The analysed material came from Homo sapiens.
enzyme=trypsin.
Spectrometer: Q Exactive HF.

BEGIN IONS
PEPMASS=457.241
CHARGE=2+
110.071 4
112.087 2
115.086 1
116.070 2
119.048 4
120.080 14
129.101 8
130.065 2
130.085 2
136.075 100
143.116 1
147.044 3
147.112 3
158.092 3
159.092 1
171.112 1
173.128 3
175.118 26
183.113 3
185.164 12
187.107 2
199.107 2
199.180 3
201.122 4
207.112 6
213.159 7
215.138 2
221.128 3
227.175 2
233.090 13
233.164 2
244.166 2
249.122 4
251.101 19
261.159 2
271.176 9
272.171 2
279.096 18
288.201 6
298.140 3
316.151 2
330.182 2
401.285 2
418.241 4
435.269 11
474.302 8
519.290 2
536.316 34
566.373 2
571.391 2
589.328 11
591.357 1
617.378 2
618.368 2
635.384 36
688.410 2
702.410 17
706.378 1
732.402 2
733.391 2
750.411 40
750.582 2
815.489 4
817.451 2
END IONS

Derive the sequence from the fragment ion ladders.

Precursor at m/z 457.241 and 2+, hence neutral mass 912.467 Da.

y series, read from the C-terminus, starting from water plus a proton (19.018):
y1 175.118: +156.100 = R
y2 288.201: +113.083 = L/I
y3 435.269: +147.068 = F
y4 536.316: +101.047 = T
y5 635.384: +99.068 = V
y6 750.411: +115.027 = D
Spacing between the final y ion and MH+: 163.06 = Y

Sequence matched: YDVTFLR (theoretical mass 912.471 Da). The steps do not tell L from I, so the letters chosen there are not shown by the ladders.

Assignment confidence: 99%
Assigned peaks: 175.118: y1; 288.201: y2; 435.269: y3; 536.316: y4; 635.384: y5; 750.411: y6; 279.096: b2; 158.092: y1-NH3; 271.176: y2-NH3; 418.241: y3-NH3; 519.290: y4-NH3; 617.378: y5-H2O; 732.402: y6-H2O; 251.101: a2; 173.128: int VT-CO; 183.113: int VT-H2O; 201.122: int VT; 221.128: int TF-CO; 233.164: int FL-CO; 249.122: int TF; 261.159: int FL; 298.140: int DVT-H2O; 316.151: int DVT; 112.087: R-NH3 immonium; 120.080: F immonium; 136.075: Y immonium